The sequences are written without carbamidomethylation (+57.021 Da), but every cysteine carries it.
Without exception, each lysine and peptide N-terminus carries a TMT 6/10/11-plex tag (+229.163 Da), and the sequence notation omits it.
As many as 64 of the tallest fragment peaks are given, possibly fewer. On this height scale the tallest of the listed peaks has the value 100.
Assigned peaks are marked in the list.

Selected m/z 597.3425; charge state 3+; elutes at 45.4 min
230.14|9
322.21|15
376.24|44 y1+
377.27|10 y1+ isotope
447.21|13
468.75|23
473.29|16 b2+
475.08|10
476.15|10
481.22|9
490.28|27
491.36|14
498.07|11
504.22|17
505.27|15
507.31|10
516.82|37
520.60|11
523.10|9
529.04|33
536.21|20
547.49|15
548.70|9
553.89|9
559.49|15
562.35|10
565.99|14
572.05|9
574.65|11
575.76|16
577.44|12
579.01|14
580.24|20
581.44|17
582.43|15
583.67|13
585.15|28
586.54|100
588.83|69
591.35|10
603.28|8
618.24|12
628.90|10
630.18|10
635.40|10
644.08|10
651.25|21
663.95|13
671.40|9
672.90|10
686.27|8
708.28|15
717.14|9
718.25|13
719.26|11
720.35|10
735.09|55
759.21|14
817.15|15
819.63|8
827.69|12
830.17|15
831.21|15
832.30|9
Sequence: QDLMIEDNLLK
Estimated probability: 0.90
Other contenders: none
Modifications: only the fixed ones
Precursor error: -0.2 ppm
Explained intensity: 6%
Backbone bonds with an ion: 2 of 10
Species: Homo sapiens

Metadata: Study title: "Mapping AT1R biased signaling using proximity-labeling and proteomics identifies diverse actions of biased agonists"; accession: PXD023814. The sample comes from Homo sapiens. The sample: material: cells (streptavidin-enriched proximity-labeled proteins); genotype: doxycycline-inducible AT1R-APEX overexpression; extract: biotin-streptavidin enrichment; method: TMT multiplexed labeling, Orbitrap. Proteins were cut into peptides with trypsin. For these spectra the fragmentation method was CID. Low-resolution MS/MS; allow 0.5 m/z on fragment masses.